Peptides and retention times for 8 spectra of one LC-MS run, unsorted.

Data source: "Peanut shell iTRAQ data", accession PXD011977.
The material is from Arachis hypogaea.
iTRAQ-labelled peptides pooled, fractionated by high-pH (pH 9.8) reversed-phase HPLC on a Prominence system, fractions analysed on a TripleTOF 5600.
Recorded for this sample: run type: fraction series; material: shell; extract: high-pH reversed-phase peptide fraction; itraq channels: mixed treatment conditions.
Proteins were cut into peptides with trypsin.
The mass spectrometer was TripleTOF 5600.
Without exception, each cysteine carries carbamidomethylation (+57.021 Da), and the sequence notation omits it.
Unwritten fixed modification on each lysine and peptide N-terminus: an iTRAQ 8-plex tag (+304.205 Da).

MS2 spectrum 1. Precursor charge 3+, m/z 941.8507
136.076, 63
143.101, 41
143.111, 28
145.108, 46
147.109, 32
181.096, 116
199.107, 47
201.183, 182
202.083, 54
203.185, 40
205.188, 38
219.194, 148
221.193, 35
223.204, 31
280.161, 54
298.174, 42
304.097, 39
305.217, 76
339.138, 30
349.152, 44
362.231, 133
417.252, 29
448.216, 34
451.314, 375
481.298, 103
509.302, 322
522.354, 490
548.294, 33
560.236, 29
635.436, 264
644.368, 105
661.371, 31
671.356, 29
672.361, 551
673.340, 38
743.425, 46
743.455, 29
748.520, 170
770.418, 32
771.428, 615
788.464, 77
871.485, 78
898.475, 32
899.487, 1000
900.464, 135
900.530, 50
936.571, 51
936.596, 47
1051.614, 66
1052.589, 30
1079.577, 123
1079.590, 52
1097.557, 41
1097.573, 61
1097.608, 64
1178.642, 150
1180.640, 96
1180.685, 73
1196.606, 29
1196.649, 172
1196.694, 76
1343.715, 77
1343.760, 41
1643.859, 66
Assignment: GFYVQPTVFSNVEDGMLIAK
Posterior probability: 0.99
Competing matches: none
Assigned peaks:
451.314,y(1) +K
522.354,y(2) +A
635.436,y(3) +I
748.520,y(4) +L
936.596,y(6) +GM
1051.614,y(7) +D
1180.640,y(8) +E
362.231,b(1) +G
509.302,b(2) +F
672.361,b(3) +Y
771.428,b(4) +V
899.487,b(5) +Q
1097.573,b(7) +PT
1196.649,b(8) +V
1343.715,b(9) +F
1643.859,b(12) +SNV
1079.577,b(7)-H2O
1178.642,b(8)-H2O
481.298,a(2)
644.368,a(3)
181.096,internal PT-H2O
199.107,internal PT
202.083,internal SN
280.161,internal PTV-H2O
298.174,internal PTV
448.216,internal VFSN
136.076,Y immonium
RT: 52.4 min

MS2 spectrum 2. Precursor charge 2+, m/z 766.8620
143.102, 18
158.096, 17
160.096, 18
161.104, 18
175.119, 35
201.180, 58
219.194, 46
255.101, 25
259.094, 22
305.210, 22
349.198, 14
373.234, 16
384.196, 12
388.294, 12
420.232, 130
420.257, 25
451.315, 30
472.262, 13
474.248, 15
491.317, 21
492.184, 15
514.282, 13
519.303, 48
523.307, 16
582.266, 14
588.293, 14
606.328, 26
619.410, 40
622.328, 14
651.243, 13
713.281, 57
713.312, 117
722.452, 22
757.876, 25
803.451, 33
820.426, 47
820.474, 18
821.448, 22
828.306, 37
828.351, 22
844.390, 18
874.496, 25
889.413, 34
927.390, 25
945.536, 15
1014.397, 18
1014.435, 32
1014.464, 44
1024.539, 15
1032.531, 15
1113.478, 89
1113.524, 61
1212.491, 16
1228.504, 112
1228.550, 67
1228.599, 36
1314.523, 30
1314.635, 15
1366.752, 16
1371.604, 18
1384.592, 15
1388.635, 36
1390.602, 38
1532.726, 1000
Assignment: DVSVDGFCSSR
Posterior probability: 0.99
Competing matches: none
Assigned peaks:
175.119,y(1) +R
713.312,y(6)
828.306,y(7) +D
927.390,y(8) +V
1014.435,y(9) +S
1113.478,y(10) +V
420.232,b(1) +D
519.303,b(2) +V
606.328,b(3) +S
820.426,b(5) +VD
1024.539,b(7) +GF
492.184,y(4)-NH3
491.317,a(2)
757.876,prec-H2O++
1532.726,prec
305.210,intact tag
RT: 15.3 min

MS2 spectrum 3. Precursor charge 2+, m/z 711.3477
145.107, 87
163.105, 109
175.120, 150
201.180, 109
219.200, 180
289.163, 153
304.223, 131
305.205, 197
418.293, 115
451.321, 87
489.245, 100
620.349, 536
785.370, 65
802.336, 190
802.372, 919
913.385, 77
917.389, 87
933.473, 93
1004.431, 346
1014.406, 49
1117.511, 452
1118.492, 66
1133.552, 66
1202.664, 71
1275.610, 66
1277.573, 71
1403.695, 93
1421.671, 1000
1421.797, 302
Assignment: LSDPSEAENR
Posterior probability: 0.99
Competing matches: none
Assigned peaks:
175.120,y(1) +R
289.163,y(2) +N
489.245,y(4) +AE
802.372,y(7) +PSE
917.389,y(8) +D
1004.431,y(9) +S
418.293,b(1) +L
620.349,b(3) +SD
933.473,b(6) +PSE
1133.552,b(8) +AE
RT: 6.3 min

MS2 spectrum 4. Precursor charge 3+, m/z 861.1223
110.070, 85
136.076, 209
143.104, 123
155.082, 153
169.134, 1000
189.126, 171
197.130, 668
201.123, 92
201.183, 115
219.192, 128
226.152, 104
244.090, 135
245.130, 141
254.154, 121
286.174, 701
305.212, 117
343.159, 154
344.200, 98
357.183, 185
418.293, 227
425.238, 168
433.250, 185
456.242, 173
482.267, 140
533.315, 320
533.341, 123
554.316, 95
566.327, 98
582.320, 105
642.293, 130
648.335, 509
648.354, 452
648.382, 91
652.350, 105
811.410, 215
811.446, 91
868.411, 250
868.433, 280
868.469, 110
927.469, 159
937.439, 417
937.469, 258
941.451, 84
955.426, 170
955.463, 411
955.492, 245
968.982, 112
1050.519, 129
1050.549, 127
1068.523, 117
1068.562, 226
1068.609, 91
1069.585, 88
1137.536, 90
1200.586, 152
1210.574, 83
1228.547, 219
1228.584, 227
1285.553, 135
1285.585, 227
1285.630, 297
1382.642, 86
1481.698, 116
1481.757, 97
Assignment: IDDYGSLCGPVLDQVIVFPVA
Posterior probability: 0.99
Competing matches: none
Assigned peaks:
189.126,y(2) +VA
286.174,y(3) +P
433.250,y(4) +F
418.293,b(1) +I
533.315,b(2) +D
648.354,b(3) +D
811.410,b(4) +Y
868.433,b(5) +G
955.463,b(6) +S
1068.562,b(7) +L
1228.584,b(8) +C
1285.585,b(9) +G
1382.642,b(10) +P
1481.698,b(11) +V
937.469,b(6)-H2O
1050.549,b(7)-H2O
1210.574,b(8)-H2O
927.469,a(6)
1200.586,a(8)
343.159,internal DQV
425.238,internal PVLD
456.242,internal VLDQ
136.076,Y immonium
305.212,intact tag
RT: 58.7 min

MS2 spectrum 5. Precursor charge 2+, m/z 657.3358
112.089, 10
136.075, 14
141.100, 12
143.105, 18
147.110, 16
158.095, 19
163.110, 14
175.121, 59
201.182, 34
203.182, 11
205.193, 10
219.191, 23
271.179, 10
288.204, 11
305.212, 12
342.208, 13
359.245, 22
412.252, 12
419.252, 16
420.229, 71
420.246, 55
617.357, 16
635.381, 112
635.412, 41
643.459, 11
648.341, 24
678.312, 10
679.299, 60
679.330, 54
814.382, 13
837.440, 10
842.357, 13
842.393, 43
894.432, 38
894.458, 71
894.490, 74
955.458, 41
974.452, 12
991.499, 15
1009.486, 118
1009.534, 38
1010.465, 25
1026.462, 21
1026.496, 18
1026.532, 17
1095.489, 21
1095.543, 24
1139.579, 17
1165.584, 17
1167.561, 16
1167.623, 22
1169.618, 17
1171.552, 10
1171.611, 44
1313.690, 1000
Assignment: DGSDYIALR
Posterior probability: 0.99
Competing matches: none
Assigned peaks:
175.121,y(1) +R
288.204,y(2) +L
359.245,y(3) +A
635.381,y(5) +YI
837.440,y(7) +SD
894.458,y(8) +G
420.246,b(1) +D
679.330,b(4) +GSD
842.393,b(5) +Y
955.458,b(6) +I
1026.496,b(7) +A
1139.579,b(8) +L
158.095,y(1)-NH3
271.179,y(2)-NH3
342.208,y(3)-NH3
814.382,a(5)
648.341,prec-H2O++
1313.690,prec
136.075,Y immonium
305.212,intact tag
RT: 16.2 min

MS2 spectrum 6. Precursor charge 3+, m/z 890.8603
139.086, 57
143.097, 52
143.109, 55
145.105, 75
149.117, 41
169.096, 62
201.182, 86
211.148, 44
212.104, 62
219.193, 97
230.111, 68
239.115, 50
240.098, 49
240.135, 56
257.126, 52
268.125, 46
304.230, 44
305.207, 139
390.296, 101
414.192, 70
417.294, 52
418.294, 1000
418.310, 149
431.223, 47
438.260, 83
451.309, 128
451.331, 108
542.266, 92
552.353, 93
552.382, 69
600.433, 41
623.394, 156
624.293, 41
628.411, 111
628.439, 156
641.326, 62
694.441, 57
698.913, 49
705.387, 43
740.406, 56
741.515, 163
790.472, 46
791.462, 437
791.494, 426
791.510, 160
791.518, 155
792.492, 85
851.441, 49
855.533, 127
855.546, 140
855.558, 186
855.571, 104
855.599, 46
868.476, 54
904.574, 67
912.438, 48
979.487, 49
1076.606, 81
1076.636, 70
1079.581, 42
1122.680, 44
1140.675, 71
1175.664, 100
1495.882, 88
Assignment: IPIINPSTQQVVGDIPAATK
Posterior probability: 0.99
Competing matches: none
Assigned peaks:
623.394,y(3) +ATK
694.441,y(4) +A
791.494,y(5) +P
904.574,y(6) +I
1076.636,y(8) +GD
418.294,b(1) +I
628.439,b(3) +PI
741.515,b(4) +I
855.558,b(5) +N
1140.675,b(8) +PST
1495.882,b(11) +QQV
1122.680,b(8)-H2O
390.296,a(1)
600.433,a(3)
240.135,internal PAA
641.326,internal PSTQQV
792.492,y(5) 13C
RT: 39.0 min

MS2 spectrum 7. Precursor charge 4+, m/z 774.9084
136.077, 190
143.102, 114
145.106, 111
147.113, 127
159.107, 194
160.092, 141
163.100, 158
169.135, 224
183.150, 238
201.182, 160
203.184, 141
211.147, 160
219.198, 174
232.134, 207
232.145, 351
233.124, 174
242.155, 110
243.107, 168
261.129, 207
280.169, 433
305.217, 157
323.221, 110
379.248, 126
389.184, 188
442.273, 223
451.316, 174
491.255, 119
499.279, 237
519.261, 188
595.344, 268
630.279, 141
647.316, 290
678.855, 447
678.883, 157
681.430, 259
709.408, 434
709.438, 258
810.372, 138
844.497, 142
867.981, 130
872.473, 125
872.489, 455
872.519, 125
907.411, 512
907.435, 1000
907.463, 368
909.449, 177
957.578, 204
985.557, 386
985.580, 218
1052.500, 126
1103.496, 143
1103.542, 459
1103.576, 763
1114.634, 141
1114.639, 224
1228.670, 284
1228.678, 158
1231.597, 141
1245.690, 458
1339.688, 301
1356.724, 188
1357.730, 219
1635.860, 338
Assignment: HGPIYLENQPLSVIQPVPYQTADGR
Posterior probability: 0.99
Competing matches: none
Assigned peaks:
232.145,y(2) +GR
519.261,y(5) +TAD
647.316,y(6) +Q
810.372,y(7) +Y
907.435,y(8) +P
1103.542,y(10) +PV
1231.597,y(11) +Q
442.273,b(1) +H
709.438,b(4) +GPI
872.489,b(5) +Y
985.580,b(6) +L
1114.634,b(7) +E
1228.670,b(8) +N
1356.724,b(9) +Q
678.855,b(9)++
630.279,y(6)-NH3
1339.688,b(9)-NH3
1635.860,b(12)-H2O
867.981,b(13)-H2O++
844.497,a(5)
389.184,internal PYQ
136.077,Y immonium
305.217,intact tag
1357.730,b(9) 13C
RT: 37.3 min

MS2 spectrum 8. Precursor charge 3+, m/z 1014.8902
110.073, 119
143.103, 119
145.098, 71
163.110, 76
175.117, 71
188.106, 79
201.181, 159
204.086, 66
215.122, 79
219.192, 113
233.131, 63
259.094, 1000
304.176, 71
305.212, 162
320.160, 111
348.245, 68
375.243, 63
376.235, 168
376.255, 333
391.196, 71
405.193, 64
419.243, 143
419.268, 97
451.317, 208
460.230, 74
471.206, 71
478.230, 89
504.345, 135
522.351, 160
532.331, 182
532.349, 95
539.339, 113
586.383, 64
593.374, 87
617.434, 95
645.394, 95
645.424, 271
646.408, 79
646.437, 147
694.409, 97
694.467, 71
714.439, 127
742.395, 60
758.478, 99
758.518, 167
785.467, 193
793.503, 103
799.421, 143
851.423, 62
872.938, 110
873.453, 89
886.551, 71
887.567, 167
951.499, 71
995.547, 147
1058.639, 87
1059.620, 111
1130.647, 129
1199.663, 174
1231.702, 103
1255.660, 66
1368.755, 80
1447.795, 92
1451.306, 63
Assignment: APIQAHFGELDNFVGFSDVTAAK
Posterior probability: 0.99
Competing matches: none
Assigned peaks:
451.317,y(1) +K
522.351,y(2) +A
793.503,y(5) +VTA
995.547,y(7) +SD
1199.663,y(9) +GF
376.255,b(1) +A
586.383,b(3) +PI
714.439,b(4) +Q
785.467,b(5) +A
1255.660,b(9)
1368.755,b(10) +L
742.395,b(11)++ +D
799.421,b(12)++ +N
872.938,b(13)++ +F
504.345,y(2)-H2O
391.196,internal VGFS
110.073,H immonium
305.212,intact tag
RT: 45.9 min